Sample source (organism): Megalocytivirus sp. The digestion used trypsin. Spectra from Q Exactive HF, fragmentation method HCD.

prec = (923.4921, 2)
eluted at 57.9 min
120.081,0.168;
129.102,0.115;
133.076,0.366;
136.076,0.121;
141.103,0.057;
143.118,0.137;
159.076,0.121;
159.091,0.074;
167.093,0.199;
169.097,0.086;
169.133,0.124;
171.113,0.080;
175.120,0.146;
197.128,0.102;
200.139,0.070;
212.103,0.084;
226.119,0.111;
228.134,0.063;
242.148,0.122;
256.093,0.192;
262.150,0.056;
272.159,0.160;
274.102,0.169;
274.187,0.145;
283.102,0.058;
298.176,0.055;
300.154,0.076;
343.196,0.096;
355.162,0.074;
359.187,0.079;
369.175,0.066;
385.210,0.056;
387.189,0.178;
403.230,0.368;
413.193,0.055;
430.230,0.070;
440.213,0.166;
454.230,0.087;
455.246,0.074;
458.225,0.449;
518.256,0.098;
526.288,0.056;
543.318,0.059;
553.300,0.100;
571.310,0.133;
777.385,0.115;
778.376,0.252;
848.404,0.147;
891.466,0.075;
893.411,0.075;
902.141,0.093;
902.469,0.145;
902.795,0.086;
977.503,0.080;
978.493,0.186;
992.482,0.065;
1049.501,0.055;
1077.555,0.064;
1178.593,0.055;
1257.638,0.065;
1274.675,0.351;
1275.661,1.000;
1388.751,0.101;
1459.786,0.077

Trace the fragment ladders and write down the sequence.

The precursor m/z of 923.4921 at charge 2+ translates to a neutral mass of 1844.970 Da.

In the y series, reading runs from the C-terminus and begins at water plus a proton (19.018):
y1 175.120: +156.102 = R
y2 274.187: +99.067 = V
y3 403.230: +129.043 = E
y4 518.256: +115.026 = tentatively D
y6 778.376: +260.120 = maybe L/I + M(+15.99), or P + Y; order not shown
y7 891.466: +113.090 = L/I
y8 978.493: +87.027 = S
y9 1077.555: +99.062 = V
y10 1178.593: +101.038 = T
y11 1275.661: +97.068 = P
y12 1388.751: +113.090 = L/I
y13 1459.786: +71.035 = A
Last y ion to MH+: 386.19 = a gap, not read here

b series read N-terminus first; origin at a proton (1.007):
b 274.102: +273.095 = maybe S + W; order not shown
b 387.189: +113.087 = L/I
b 458.225: +71.036 = A
b 571.310: +113.085 = L/I

What the steps support is [273.095]LALPTVSL[260.120][115.026]EVR; they leave the rest open. Mass does not tell L from I, so L stands for either.

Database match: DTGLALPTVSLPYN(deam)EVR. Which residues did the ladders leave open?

Gap 273.095 -> DTG (273.096)
Gap 260.120 -> PY (260.116)
Gap 115.026 -> N(deam) (115.027)
The peptide's calculated mass is 1844.952 Da.

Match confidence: probable
Peak assignments: 136.076 = imm Y, 143.118 = int. GL-28, 159.076 = int. TG, 171.113 = int. GL, 175.120 = y1, 242.148 = int. GLA, 256.093 = b3-18, 272.159 = int. TGL, 274.102 = b3, 274.187 = y2, 298.176 = int. PTV, 343.196 = int. TGLA, 369.175 = b4-18, 385.210 = int. PTVS, 387.189 = b4, 403.230 = y3, 430.230 = a5, 440.213 = b5-18, 458.225 = b5, 518.256 = y4, 543.318 = a6, 553.300 = b6-18, 571.310 = b6, 778.376 = y6, 891.466 = y7, 978.493 = y8, 1077.555 = y9, 1178.593 = y10, 1257.638 = y11-18, 1275.661 = y11, 1388.751 = y12, 1459.786 = y13